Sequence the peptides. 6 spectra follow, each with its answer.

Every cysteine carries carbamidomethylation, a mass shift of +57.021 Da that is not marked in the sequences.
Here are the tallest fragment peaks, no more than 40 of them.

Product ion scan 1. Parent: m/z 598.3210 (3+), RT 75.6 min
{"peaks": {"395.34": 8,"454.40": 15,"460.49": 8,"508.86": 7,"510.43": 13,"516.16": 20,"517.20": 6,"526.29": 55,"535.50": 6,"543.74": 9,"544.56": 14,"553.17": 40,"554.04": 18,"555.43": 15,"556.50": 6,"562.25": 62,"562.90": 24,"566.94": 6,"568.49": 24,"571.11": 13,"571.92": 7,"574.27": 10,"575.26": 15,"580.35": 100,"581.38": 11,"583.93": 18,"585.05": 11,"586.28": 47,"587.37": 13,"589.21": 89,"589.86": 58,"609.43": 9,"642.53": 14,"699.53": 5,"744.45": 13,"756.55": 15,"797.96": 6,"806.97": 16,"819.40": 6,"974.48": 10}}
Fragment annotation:
395.34 y3 +ITR[+6.0201]
510.43 y4 +D
744.45 y6 +FS
974.48 y8 +TE
544.56 y9²⁺ +I
609.43 b6
642.53 b12²⁺
756.55 b14²⁺ +DI
806.97 b15²⁺ +T
580.35 y5-NH3
535.50 y9-H2O²⁺
583.93 y10-H2O²⁺
589.86 b11-H2O²⁺
797.96 b15-H2O²⁺
581.38 y5-NH3 13C
Rank 1: HASSILPITEFSDITR[+6.0201]
Chance of being right: 99%

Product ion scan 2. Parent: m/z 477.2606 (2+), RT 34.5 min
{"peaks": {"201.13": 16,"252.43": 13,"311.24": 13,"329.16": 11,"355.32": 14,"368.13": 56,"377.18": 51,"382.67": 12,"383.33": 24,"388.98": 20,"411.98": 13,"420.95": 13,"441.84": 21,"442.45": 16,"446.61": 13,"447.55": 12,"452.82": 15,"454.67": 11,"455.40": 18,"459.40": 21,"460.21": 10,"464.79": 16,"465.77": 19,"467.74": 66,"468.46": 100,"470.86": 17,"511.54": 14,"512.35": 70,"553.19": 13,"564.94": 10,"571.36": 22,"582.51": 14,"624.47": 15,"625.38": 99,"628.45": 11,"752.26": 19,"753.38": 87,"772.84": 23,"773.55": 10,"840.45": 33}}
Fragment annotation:
252.43 y2 +AR[+6.0201]
383.33 y3 +M
512.35 y4 +E
625.38 y5 +L
753.38 y6 +Q
377.18 y6²⁺
840.45 y7 +S
420.95 y7²⁺
201.13 b2 +IS
329.16 b3 +Q
442.45 b4 +L
571.36 b5 +E
773.55 b7 +MA
311.24 b3-H2O
553.19 b5-H2O
468.46 prec-H2O²⁺
Rank 1: ISQLEMAR[+6.0201]
Chance of being right: 99%

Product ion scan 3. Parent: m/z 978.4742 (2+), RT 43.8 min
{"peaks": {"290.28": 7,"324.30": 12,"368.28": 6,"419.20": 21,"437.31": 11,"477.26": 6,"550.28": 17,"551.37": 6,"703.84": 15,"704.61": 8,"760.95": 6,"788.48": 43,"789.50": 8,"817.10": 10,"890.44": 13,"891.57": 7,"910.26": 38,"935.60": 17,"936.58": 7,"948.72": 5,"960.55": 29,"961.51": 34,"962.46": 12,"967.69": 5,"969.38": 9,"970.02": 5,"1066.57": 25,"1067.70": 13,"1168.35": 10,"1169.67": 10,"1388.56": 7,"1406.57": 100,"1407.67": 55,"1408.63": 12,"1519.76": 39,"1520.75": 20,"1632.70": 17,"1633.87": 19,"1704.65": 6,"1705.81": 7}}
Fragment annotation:
788.48 y7
1066.57 y9 +YD
1406.57 y12 +PQD
703.84 y12²⁺
1519.76 y13 +L
1632.70 y14 +I
817.10 y14²⁺
910.26 y15²⁺ +W
324.30 b2 +HW
437.31 b3 +I
550.28 b4 +L
890.44 b7 +PQD
1168.35 b9 +YD
1704.65 b14
1388.56 y12-H2O
419.20 b3-H2O
969.38 prec-H2O²⁺
551.37 b4 13C
789.50 y7 13C
891.57 b7 13C
1067.70 y9 13C
1407.67 y12 13C
1520.75 y13 13C
1633.87 y14 13C
1705.81 b14 13C
Rank 1: HWILPQDYDHAQAEAR[+6.0201]
Chance of being right: 90%

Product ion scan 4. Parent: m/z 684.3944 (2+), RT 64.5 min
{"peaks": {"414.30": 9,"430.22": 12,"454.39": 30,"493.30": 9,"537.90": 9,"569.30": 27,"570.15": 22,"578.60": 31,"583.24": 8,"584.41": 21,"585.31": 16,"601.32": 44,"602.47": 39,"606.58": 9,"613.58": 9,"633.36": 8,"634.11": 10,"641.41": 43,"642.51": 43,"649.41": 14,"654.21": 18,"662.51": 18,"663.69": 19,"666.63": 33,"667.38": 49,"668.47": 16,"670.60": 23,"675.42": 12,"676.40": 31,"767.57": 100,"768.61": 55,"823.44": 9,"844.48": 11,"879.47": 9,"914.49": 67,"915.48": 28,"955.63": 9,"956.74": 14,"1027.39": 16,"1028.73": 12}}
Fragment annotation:
583.24 y5
670.60 y6 +S
767.57 y7 +P
914.49 y8 +F
1027.39 y9 +L
578.60 y10²⁺ +Q
454.39 b4
601.32 b5 +F
584.41 b5-NH3
675.42 prec-H2O²⁺
768.61 y7 13C
915.48 y8 13C
Rank 1: LVQLFPSDTTLK[+6.0201]
Chance of being right: 99%

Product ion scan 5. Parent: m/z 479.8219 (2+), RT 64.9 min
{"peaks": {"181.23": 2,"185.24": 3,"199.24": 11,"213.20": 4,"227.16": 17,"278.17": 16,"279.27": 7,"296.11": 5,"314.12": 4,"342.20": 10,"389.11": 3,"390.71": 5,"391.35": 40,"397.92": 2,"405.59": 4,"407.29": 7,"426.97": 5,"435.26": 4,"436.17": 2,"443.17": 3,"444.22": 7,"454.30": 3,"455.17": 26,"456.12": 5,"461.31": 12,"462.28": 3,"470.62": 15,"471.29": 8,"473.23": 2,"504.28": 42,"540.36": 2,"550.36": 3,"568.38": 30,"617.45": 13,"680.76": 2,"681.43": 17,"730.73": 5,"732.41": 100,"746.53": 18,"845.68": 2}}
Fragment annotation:
181.23 y1 +R[+6.0201]
278.17 y2 +P
391.35 y3 +I
504.28 y4 +I
617.45 y5 +L
732.41 y6 +D
845.68 y7 +I
227.16 b2 +II
342.20 b3 +D
455.17 b4 +L
568.38 b5 +I
681.43 b6 +I
550.36 b5-H2O
199.24 a2
314.12 a3
540.36 a5
470.62 prec-H2O²⁺
456.12 b4 13C
Rank 1: IIDLIIPR[+6.0201]
Chance of being right: 99%

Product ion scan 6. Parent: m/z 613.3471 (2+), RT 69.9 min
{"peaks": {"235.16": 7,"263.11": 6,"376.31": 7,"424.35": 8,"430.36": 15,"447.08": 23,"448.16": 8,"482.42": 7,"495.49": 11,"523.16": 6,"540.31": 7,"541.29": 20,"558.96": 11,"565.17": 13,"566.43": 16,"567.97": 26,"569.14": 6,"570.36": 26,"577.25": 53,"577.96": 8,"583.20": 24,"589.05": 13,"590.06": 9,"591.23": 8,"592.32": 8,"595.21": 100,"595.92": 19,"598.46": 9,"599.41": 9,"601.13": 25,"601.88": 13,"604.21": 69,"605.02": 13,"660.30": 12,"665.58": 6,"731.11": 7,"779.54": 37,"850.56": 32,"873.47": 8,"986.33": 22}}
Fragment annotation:
424.35 y4
495.49 y5 +A
566.43 y6 +A
665.58 y7 +V
779.54 y9 +GG
850.56 y10 +A
482.42 y11²⁺ +L
263.11 b2 +DF
376.31 b3 +L
447.08 b4 +A
660.30 b7 +GGV
873.47 b10 +AAA
986.33 b11 +I
235.16 a2
604.21 prec-H2O²⁺
448.16 b4 13C
Rank 1: DFLAGGVAAAISK[+6.0201]
Chance of being right: 99%

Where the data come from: The sample was prepared from Mus musculus. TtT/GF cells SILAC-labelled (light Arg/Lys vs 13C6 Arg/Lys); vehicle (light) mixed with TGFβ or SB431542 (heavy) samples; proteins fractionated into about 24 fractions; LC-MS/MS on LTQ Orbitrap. enzyme=trypsin. Mass spectrometer: LTQ Orbitrap. Low-resolution MS/MS; allow 0.5 m/z on fragment masses.